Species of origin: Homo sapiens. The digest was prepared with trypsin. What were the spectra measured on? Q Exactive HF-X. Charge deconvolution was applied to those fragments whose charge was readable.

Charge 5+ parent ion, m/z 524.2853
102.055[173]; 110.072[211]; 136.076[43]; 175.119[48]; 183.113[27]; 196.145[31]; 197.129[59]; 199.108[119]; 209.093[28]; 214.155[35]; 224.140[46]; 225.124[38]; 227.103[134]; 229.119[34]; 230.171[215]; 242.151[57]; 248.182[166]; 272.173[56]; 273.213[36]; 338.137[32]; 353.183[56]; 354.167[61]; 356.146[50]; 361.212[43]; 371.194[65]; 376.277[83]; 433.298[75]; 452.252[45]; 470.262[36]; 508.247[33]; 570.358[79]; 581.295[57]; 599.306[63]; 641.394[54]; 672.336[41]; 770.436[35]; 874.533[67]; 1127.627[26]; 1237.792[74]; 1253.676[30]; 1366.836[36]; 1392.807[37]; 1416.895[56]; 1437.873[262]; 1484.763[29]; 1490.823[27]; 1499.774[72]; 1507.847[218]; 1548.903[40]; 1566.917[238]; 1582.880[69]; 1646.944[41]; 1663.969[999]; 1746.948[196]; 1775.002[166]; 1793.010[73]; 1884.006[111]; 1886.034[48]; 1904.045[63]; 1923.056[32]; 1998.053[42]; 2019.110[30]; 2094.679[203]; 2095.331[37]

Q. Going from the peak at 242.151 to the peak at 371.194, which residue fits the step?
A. The gap comes to 129.043. The residue that fits is glutamate (E), residue mass 129.043.

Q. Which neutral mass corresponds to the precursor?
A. 2616.390 Da = 5 × (m/z − 1.00728).

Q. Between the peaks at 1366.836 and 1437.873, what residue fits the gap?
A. Here the gap is 71.037, a match for alanine (A) with its residue mass of 71.037.

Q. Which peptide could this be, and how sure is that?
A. {"QLEVEPEEPEAENK(tmt)HK(tmt)PR": "very high"}

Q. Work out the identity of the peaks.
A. 102.06 = imm E, 110.07 = imm H, 175.12 = y_1, 199.11 = int EP-CO, 209.09 = int EP-H2O, 214.16 = a_2, 224.14 = b_2-H2O, 225.12 = b_2-NH3, 227.10 = int EP, 229.12 = int EV, 230.17 = tag ion, 242.15 = b_2, 272.17 = y_2, 338.14 = int EPE-H2O, 353.18 = b_3-H2O, 354.17 = b_3-NH3, 356.15 = int EPE, 371.19 = b_3, 452.25 = b_4-H2O, 470.26 = b_4, 581.30 = b_5-H2O, 599.31 = b_5, 1237.79 = y_6, 1366.84 = y_7, 1437.87 = y_8, 1548.90 = y_9-H2O, 1566.92 = y_9, 1646.94 = y_10-NH3, 1663.97 = y_10, 1775.00 = y_11-H2O, 1793.01 = y_11, 1904.05 = y_12-H2O, 2019.11 = y_13

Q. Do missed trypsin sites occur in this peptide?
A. 1 found, after K14.

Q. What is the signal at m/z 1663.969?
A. The peak at m/z 1663.969 is the ion y_10, which here means the last 10 residues (PEAENKHKPR), charge 1+.